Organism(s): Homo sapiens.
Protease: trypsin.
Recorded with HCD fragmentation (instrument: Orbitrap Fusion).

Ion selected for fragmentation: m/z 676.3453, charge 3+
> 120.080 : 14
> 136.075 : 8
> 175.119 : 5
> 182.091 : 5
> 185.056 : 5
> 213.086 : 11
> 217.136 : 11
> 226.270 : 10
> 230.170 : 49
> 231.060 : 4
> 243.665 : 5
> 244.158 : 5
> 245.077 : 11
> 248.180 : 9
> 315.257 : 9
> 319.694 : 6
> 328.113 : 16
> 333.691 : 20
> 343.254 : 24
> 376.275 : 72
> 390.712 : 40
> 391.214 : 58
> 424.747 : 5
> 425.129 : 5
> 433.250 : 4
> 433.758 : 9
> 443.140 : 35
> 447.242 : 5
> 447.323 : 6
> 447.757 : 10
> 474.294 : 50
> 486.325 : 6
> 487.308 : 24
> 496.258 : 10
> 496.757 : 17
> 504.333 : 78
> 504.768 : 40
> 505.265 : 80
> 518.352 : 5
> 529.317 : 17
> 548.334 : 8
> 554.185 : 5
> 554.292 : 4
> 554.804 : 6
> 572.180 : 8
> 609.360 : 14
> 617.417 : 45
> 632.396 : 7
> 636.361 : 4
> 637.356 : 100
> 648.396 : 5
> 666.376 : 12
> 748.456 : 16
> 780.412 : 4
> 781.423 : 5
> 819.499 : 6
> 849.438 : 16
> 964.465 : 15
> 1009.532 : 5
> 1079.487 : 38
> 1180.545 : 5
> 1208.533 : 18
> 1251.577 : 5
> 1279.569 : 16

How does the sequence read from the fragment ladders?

Converting the precursor at m/z 676.3453 (3+) to neutral mass gives 2026.014 Da.

y series from the C-terminal end, starting value H2O + H+ (19.018):
y1 376.275: +357.257 = K(+229.16)
y2 504.333: +128.058 = Q
y3 617.417: +113.084 = L/I
y4 748.456: +131.039 = M
y5 819.499: +71.043 = A
MH+ - last y ion: 1207.52 = a gap, left open

b series from the N-terminal end, starting value H+ (1.007):
b1 343.254: +342.247 = L/I with the terminal +229.16
b2 474.294: +131.040 = M
b3 637.356: +163.062 = Y
b5 849.438: +212.082 = a mass that would fit D + P
b6 964.465: +115.027 = D
b7 1079.487: +115.022 = D
b8 1208.533: +129.046 = E
b9 1279.569: +71.036 = A

Reading, N- to C-terminus: (tmt)-LMY[212.082 Da]DDEAMLQK(tmt) (unresolved stretches are given as masses). Read L as L or I.

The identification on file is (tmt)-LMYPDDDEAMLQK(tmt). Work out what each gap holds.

- PD: calculated 212.080, observed 212.082
Whole peptide: calculated 2026.016 Da, measured 2026.014.

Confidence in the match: 99%
Fragment ions: y1 at 376.275; y2 at 504.333; y3 at 617.417; y4 at 748.456; y5 at 819.499; b1 at 343.254; b2 at 474.294; b3 at 637.356; b5 at 849.438; b6 at 964.465; b7 at 1079.487; b8 at 1208.533; b9 at 1279.569; y2-18 at 486.325; y2-17 at 487.308; y2-17^2 at 244.158; a1 at 315.257; a3 at 609.360; a9 at 1251.577; int. PD at 213.086; int. DD at 231.060; int. DE at 245.077; int. PDD at 328.113; int. PDDD at 443.140; int. PDDDE at 572.180; imm Y at 136.075; intact tag at 230.170